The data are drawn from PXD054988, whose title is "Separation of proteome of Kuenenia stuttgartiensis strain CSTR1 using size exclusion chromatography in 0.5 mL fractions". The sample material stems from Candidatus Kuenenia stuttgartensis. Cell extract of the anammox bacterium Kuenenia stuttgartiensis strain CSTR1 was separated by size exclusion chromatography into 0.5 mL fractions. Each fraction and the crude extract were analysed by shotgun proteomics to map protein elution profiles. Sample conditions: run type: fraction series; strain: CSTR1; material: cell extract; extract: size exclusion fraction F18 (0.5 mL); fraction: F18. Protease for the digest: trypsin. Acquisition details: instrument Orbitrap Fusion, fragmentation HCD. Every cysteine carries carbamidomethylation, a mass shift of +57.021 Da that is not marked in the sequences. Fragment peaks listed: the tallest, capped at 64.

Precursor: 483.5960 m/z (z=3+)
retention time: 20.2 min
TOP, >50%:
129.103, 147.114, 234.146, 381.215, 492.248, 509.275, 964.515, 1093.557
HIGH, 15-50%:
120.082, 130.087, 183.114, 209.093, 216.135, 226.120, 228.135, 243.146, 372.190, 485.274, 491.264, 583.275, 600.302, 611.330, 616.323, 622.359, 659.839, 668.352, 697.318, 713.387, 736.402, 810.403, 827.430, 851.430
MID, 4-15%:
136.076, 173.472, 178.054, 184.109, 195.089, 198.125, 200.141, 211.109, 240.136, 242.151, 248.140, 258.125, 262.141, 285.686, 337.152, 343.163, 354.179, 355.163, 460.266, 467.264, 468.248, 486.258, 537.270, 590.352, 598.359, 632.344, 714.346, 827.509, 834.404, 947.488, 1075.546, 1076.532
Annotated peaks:
| m/z | ion |
|---|---|
| 120.082 | immonium F |
| 129.103 | y1-H2O |
| 130.087 | y1-NH3 |
| 147.114 | y1 |
| 200.141 | a2 |
| 211.109 | b2-NH3 |
| 216.135 | y2-H2O |
| 228.135 | b2 |
| 234.146 | y2 |
| 242.151 | internal LQ |
| 243.146 | internal NK |
| 343.163 | internal LDN |
| 354.179 | internal NKE-H2O |
| 372.190 | internal NKE |
| 381.215 | y3 |
| 467.264 | b4-H2O |
| 468.248 | b4-NH3 |
| 485.274 | b4 |
| 486.258 | internal KELD |
| 491.264 | y4-H2O |
| 492.248 | y4-NH3 |
| 509.275 | y4 |
| 598.359 | b5 |
| 611.330 | y10²⁺ |
| 622.359 | y5 |
| 659.839 | y11-NH3²⁺ |
| 668.352 | y11²⁺ |
| 713.387 | b6 |
| 736.402 | y6 |
| 810.403 | b7-NH3 |
| 827.430 | b7 |
| 834.404 | y7-NH3 |
| 851.430 | y7 |
| 947.488 | y8-NH3 |
| 964.515 | y8 |
| 1075.546 | y9-H2O |
| 1076.532 | y9-NH3 |
| 1093.557 | y9 |
First choice: INKELDNLQFSK (confidence 0.99)
Chemical formula: C64H105N17O21 | Monoisotopic mass: 1447.7671 Da | Precursor error: -0.6 ppm | Share of listed intensity explained: 76% | Backbone bonds with an ion: 11 of 11 | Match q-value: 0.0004 | Source protein: Methionine--tRNA ligase (metG, Q1PYG9) | Stretches of unproven order: none